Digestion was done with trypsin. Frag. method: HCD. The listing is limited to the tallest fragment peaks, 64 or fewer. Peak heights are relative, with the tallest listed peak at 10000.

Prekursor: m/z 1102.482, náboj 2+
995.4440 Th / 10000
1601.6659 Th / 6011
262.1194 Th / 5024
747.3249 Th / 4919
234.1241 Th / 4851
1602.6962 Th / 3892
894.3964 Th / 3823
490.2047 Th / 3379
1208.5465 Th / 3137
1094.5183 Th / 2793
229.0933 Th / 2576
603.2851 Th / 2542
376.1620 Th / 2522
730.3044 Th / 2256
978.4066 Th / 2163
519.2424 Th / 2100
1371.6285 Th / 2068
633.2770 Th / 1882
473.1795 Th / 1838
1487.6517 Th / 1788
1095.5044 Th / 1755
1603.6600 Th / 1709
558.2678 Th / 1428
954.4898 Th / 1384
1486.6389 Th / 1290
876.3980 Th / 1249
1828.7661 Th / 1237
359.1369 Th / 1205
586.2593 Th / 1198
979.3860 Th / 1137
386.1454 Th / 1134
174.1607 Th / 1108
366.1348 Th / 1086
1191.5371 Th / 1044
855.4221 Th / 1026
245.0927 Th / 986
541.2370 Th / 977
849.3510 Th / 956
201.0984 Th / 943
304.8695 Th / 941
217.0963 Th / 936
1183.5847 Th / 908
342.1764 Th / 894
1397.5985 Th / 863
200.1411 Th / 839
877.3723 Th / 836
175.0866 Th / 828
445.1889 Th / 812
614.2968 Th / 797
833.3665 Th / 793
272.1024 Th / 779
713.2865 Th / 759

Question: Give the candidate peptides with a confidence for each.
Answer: NFNNIDDYNVTFNNNEEK
Reliability: almost certain, 99%
Next best: none found

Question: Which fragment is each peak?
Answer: 201.0984 NN-28 internal, 229.0933 NN internal, 234.1241 a2, 245.0927 b2-17, 262.1194 b2, 342.1764 NNI internal, 359.1369 b3-17, 376.1620 b3, 473.1795 b4-17, 490.2047 b4, 519.2424 y4, 586.2593 b5-17, 603.2851 b5, 633.2770 y5, 730.3044 y6-17, 747.3249 y6, 876.3980 y7-18, 877.3723 y7-17, 894.3964 y7, 978.4066 b8-18, 979.3860 b8-17, 995.4440 y8, 1094.5183 y9, 1191.5371 y10-17, 1208.5465 y10, 1371.6285 y11, 1486.6389 y12, 1487.6517 y12 13C, 1601.6659 y13, 1828.7661 y15

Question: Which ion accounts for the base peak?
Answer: m/z 995.4440 represents y8, namely the last 8 residues (TFNNNEEK), charge 1+.